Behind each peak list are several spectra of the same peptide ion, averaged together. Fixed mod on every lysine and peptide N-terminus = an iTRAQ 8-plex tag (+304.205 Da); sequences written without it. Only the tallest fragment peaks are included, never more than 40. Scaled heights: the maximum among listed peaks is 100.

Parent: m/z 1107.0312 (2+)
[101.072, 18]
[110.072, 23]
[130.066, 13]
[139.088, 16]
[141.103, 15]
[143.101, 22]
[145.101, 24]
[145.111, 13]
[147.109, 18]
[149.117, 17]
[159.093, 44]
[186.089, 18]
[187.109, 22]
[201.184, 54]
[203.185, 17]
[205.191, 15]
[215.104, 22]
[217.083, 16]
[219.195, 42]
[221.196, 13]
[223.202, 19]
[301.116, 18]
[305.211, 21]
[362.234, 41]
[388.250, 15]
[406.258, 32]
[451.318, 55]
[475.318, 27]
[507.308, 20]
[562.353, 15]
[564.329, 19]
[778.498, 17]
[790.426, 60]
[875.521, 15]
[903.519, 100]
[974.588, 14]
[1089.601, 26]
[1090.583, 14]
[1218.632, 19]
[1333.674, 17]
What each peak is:
406.258,b1
507.308,b2
564.329,b3
790.426,b5
903.519,b6
1089.601,b7
1218.632,b8
1333.674,b9
875.521,a6
301.116,internal-DGQ
101.072,Q immonium
159.093,W immonium
305.211,whole tag
Match: TTGPEIWEDTDGQVDVF (confident, 99%)
Molecular formula: C91[13C]7H145N22[15N]O35; Calculated mass: 2212.0479 Da; Source protein: Cysteine synthase A (cysK, P0ABK5); Residues: 156-172; Order not shown by the fragments: P4-E5, T10-F17

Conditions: Taxonomy: Escherichia coli. Fragmented by HCD.